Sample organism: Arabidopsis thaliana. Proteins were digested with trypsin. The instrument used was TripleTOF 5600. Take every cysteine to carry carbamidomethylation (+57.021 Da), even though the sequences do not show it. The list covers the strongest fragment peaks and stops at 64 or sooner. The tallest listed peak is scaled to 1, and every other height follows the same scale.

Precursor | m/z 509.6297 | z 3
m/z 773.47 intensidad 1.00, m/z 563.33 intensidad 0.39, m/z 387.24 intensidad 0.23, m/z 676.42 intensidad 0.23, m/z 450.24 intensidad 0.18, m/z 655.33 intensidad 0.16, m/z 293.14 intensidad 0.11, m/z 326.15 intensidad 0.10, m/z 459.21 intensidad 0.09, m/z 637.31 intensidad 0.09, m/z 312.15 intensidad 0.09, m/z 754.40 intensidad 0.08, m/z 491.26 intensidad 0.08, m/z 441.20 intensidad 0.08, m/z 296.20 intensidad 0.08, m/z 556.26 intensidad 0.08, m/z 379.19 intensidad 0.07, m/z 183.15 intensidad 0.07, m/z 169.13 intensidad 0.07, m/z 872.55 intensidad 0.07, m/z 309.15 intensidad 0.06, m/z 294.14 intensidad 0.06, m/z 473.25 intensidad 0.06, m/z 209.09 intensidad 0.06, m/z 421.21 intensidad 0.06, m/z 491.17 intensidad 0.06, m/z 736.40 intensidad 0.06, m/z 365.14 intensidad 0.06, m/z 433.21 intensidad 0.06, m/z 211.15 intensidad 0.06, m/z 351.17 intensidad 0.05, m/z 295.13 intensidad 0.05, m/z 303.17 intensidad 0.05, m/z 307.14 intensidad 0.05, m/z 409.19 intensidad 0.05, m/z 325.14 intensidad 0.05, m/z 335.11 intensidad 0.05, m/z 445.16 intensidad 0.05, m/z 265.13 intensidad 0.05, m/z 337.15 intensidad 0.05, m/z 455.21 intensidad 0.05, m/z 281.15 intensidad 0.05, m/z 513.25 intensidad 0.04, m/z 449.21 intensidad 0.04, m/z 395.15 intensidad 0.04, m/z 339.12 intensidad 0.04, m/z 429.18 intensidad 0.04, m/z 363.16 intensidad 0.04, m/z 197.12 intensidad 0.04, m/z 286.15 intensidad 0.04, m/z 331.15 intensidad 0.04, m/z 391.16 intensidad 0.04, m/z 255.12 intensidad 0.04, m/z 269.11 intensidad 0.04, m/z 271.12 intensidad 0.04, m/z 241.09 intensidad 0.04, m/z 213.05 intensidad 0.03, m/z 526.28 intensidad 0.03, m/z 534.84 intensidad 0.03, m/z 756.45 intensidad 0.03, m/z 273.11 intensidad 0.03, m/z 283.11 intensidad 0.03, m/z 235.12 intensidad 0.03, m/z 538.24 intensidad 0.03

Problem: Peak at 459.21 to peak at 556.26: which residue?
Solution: The separation is 97.05, consistent with proline (P) at residue mass 97.05.

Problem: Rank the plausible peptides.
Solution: ETVEPVVPLIFQR
Chance of being right: 0.99
Competing matches: none

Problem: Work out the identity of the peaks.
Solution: 773.47 -> y6; 563.33 -> y4; 387.24 -> y6^2+; 676.42 -> y5; 450.24 -> y3; 655.33 -> b6; 459.21 -> b4; 637.31 -> b6-H2O; 312.15 -> b3-H2O; 754.40 -> b7; 441.20 -> b4-H2O; 296.20 -> int. PVV; 556.26 -> b5; 872.55 -> y7; 736.40 -> b7-H2O; 211.15 -> int. PL; 303.17 -> y2; 286.15 -> y2-NH3; 756.45 -> y6-NH3